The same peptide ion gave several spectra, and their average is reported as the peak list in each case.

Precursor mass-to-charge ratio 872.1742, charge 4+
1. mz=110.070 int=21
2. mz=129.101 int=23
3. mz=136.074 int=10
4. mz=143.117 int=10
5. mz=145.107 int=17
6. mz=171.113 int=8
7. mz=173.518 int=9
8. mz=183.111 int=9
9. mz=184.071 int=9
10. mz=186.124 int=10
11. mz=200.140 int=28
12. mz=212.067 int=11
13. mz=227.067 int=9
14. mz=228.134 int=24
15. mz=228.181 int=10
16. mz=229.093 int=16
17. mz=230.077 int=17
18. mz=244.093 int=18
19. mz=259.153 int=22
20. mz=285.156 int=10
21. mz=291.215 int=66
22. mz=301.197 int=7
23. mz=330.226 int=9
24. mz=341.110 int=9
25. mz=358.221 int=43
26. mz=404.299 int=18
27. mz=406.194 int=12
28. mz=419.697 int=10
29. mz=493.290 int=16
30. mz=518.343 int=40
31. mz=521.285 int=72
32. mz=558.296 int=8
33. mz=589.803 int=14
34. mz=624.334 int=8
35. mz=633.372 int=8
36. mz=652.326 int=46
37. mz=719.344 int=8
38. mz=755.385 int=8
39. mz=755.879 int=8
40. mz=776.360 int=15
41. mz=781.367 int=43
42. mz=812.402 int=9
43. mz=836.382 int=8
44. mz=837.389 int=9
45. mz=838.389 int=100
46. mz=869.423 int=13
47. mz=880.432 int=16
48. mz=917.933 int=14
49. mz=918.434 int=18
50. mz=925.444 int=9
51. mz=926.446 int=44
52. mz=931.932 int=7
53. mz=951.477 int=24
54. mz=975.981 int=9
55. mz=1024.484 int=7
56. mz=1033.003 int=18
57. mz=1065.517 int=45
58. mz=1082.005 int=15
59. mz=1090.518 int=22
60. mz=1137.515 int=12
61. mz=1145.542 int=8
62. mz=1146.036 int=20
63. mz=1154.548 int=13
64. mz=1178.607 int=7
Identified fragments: 136.074 is imm(Y); 143.117 is internal-GL-CO; 145.107 is cleaved tag; 171.113 is internal-GL; 200.140 is internal-LN-CO; 228.134 is internal-LN; 229.093 is internal-NN; 230.077 is internal-DN; 244.093 is internal-QD; 259.153 is b1; 285.156 is internal-GLN; 291.215 is y1; 330.226 is a2; 358.221 is b2; 404.299 is y2; 493.290 is a3; 518.343 is y3; 521.285 is b3; 624.334 is a4; 633.372 is y4; 652.326 is b4; 755.385 is y10++; 755.879 is y10++ iso1; 781.367 is b5; 812.402 is y11++; 838.389 is b6; 869.423 is y12++; 880.432 is y6; 917.933 is y13-NH3++; 918.434 is y13-NH3++ iso1; 926.446 is y13++; 951.477 is b7; 975.981 is y14++; 1024.484 is y15-NH3++; 1033.003 is y15++; 1065.517 is b8; 1082.005 is y16-NH3++; 1090.518 is y16++; 1145.542 is y17-H2O++; 1146.036 is y17-NH3++; 1154.548 is y17++; 1178.607 is b9
Leading candidate: [iTRAQ4plex]-NVYMEGLNIQDNVNNNNNK[iTRAQ4plex]ESC[Carbamidomethyl]DNIK[iTRAQ4plex]
Conf.: 99%
Calculated mass: 3484.6677 Da
Matched intensity: 80%
Cleavages seen: 21 of 25
Order not fixed by the main ion series: N17-E20, S21-C22

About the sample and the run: The biological material was derived from Plasmodium falciparum. Fragmentation by HCD.